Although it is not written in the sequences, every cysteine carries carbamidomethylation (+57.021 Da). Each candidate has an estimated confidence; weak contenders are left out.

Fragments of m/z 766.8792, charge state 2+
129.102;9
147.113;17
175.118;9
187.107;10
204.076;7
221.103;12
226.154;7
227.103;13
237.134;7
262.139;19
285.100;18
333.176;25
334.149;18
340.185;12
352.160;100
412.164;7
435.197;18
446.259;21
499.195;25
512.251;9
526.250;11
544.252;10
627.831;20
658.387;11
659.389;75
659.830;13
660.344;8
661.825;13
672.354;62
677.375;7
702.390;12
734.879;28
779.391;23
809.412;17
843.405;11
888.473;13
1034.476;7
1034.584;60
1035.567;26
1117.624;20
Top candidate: DVHM(ox)PKHPELADK, confident, 99%
PTMs: oxidation on M4; Precursor mass error: -1.0 ppm; Intensity explained: 62%; Cleavages seen: 9 of 12; Order taken from the database: D1-V2, P5-K6, P8-E9
Explained peaks:
129.10 y1-H2O+
147.11 y1+
187.11 a2+
226.15 internal PK
227.10 internal PE
237.13 internal VH
262.14 y2+
285.10 internal HM(ox)
333.18 y3+
334.15 b3-H2O+
340.19 internal PEL
352.16 b3+
435.20 b4-CH4SO+
446.26 y4+
499.20 b4+
526.25 internal PELAD
544.25 b9++
627.83 y11-CH4SO++
659.83 y11++
660.34 b6-CH4SO+
672.35 y6+
702.39 internal PKHPEL
734.88 precursor-CH4SO++
809.41 y7+

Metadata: Species sampled: Homo sapiens. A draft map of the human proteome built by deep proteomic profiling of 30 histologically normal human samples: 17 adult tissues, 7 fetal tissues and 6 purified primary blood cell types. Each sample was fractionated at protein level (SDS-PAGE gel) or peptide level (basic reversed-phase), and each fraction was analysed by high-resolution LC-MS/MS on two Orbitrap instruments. Experimental condition: clinical group: histologically normal; time: fetal; material: gut; extract: basic reversed-phase peptide fractionation; method: basic reversed-phase fractionation, LTQ Orbitrap Elite; fraction: 17. Cleaved with trypsin. Fragmented using HCD.